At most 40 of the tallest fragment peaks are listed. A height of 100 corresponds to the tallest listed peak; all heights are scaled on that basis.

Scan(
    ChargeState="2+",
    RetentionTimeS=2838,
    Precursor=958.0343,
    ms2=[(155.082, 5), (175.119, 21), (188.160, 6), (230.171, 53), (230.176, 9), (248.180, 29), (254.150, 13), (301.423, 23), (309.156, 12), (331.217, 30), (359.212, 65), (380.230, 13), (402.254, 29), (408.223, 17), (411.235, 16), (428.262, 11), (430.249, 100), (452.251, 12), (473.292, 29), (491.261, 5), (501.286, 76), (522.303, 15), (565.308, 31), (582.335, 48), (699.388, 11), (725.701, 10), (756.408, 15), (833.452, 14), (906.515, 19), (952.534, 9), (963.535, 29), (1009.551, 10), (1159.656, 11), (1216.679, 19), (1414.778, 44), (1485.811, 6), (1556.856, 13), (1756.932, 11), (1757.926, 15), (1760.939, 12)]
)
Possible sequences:
- (+229.16)-EAAPTGPVGPGAVPGPGVR - 99%
Modifications: a TMT 6/10/11-plex tag on the N-terminus; Formula: C82[13C]4H140N23[15N]O25; Theoretical neutral mass: 1914.0526 Da; Bonds covered: 10 of 18; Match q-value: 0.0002; Species: Mus musculus; Neutral mass: 1914.054 Da; Order taken from the database: P4-T5, P7-V8, P10-V13, P14-G15, P16-V18
Identified fragments: 430.249 -> b2 | 501.286 -> b3 | 359.212 -> b1 | 230.171 -> tag ion | 582.335 -> y6 | 1414.778 -> y16 | 565.308 -> y6-NH3 | 331.217 -> a1 | 963.535 -> y11 | 473.292 -> a3 | 402.254 -> a2 | 175.119 -> y1 | 1216.679 -> y14 | 906.515 -> y10 | 408.223 -> internal-PVGPG | 411.235 -> y4-NH3 | 756.408 -> b6 | 1556.856 -> y18 | 254.150 -> internal-GPV | 309.156 -> internal-PGPG | 452.251 -> internal-PTGPV | 699.388 -> b5 | 428.262 -> y4 | 1159.656 -> y13 | 1009.551 -> b9 | 952.534 -> b8 | 1485.811 -> y17 | 155.082 -> internal-GP

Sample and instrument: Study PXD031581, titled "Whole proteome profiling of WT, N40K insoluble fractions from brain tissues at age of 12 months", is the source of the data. The specimen is from Mus musculus. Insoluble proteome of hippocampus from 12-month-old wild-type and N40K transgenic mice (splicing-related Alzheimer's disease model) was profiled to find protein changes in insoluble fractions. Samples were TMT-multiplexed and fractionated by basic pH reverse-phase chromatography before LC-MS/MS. Sample conditions: run type: fraction series; material: hippocampus; time: 12 months of age; extract: RIPA-insoluble fraction (8 M urea, 2% SDS); tmt mix: wild type and N40K transgenic; fraction: 30. The digesting enzyme was trypsin. How were the spectra acquired? On Q Exactive HF, using HCD.